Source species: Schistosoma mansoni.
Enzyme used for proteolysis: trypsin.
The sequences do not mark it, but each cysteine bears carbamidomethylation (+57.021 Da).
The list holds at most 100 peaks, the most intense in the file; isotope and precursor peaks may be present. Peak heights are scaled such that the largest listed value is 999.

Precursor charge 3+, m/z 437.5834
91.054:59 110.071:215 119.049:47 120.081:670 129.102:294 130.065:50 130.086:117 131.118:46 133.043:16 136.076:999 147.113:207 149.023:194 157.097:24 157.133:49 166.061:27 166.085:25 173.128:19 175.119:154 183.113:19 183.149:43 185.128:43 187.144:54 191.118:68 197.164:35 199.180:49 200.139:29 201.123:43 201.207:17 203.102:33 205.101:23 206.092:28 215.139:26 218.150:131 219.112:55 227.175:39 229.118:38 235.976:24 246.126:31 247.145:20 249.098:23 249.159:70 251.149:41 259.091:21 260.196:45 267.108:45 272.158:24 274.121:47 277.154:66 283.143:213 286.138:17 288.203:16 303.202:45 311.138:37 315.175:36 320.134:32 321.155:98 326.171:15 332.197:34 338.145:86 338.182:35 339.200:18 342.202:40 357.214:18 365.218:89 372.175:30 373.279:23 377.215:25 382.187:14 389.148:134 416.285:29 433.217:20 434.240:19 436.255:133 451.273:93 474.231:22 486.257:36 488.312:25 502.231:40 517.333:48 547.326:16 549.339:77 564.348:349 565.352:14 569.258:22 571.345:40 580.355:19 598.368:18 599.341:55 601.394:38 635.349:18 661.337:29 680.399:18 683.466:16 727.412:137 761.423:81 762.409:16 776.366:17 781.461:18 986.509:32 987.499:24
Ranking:
- KVEELYLAFAK | 0.99
Chemical formula: C63H99N13O17; Theoretical neutral mass: 1309.7282 Da; Precursor mass error: +0.1 ppm; Backbone bonds with an ion: 7 of 10; From protein: Spectrin alpha chain (A0A5K4F8H0); Protein positions: 2035-2045
Interpreted peaks:
  136.076 Imm-Y
  120.081 Imm-F
  129.102 y1-H2O
  147.113 y1
  218.150 y2
  130.086 y1-NH3
  365.218 y3
  549.339 y5
  599.341 b5
  201.123 y2-NH3
  571.345 a5
  486.257 b4
  332.197 internal LAF
  372.175 internal EEL
  200.139 y2-H2O
  183.113 y3^2
  339.200 b3-H2O
  357.214 b3
  762.409 b6